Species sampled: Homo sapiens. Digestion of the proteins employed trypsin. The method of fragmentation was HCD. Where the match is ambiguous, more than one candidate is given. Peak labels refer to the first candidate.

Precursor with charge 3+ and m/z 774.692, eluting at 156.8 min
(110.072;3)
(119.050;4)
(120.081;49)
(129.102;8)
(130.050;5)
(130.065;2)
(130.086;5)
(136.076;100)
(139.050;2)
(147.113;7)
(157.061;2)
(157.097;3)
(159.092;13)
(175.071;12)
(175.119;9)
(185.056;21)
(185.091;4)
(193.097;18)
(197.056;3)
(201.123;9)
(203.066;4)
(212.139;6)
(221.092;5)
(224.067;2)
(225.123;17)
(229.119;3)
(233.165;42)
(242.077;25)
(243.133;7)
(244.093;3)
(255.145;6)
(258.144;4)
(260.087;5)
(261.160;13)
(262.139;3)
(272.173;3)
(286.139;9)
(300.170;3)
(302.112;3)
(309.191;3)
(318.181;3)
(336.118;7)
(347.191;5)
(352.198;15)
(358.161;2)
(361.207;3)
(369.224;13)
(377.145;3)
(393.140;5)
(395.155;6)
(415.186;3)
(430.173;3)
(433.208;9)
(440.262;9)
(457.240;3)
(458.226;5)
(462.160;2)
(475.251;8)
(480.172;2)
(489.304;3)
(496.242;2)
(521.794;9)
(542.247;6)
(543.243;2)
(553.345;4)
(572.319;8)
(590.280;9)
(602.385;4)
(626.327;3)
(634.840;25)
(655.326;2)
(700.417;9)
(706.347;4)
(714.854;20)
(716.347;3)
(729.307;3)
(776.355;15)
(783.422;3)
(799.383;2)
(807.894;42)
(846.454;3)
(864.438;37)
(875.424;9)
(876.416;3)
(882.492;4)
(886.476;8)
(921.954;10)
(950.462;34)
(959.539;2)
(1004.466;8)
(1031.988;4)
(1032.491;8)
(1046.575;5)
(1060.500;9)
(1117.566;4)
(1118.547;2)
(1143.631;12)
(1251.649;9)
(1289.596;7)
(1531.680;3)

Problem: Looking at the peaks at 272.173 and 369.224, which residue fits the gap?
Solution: The distance between the peaks is 97.051, which fits the residue mass of proline (P), 97.053.

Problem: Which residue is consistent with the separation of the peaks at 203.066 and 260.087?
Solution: Observed difference: 57.021. Matching residue: glycine (G). Residue mass: 57.021.

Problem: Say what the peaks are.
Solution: imm. F (120.081) | imm. Y (136.076) | imm. W (159.092) | a2 (175.071) | y1 (175.119) | b2-H2O (185.056) | int GY-CO (193.097) | int DI-CO (201.123) | b2 (203.066) | int GY (221.092) | int DI (229.119) | int FL-CO (233.165) | b3-H2O (242.077) | y2-NH3 (255.145) | b3 (260.087) | int FL (261.160) | y2 (272.173) | int GDI (286.139) | int IW (300.170) | int YGD (336.118) | y3-NH3 (352.198) | y3 (369.224) | int GYGD (393.140) | y4 (440.262) | b5-H2O (462.160) | b5 (480.172) | y9^2 (521.794) | y5 (553.345) | y11-NH3^2 (626.327) | y11^2 (634.840) | y6 (700.417) | y12-NH3^2 (706.347) | y12^2 (714.854) | y13-NH3^2 (799.383) | y13^2 (807.894) | y14^2 (864.438) | y8 (886.476) | y15^2 (921.954) | y16^2 (950.462) | y17^2 (1031.988) | y17^2+i (1032.491) | y18^2 (1060.500) | y11-NH3 (1251.649)

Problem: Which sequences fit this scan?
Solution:
1) DSGYGDIWC[Carbamidomethyl]PERGEFLAPPR 99%

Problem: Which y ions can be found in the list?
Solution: y1, y2, y3, y4, y5, y6, y8, y9, y11, y12, y13, y14, y15, y16, y17 and y18.

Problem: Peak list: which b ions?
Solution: b2, b3 and b5.

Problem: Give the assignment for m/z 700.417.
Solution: Peak m/z 700.417 -> y6: the last 6 residues (FLAPPR), charge 1+.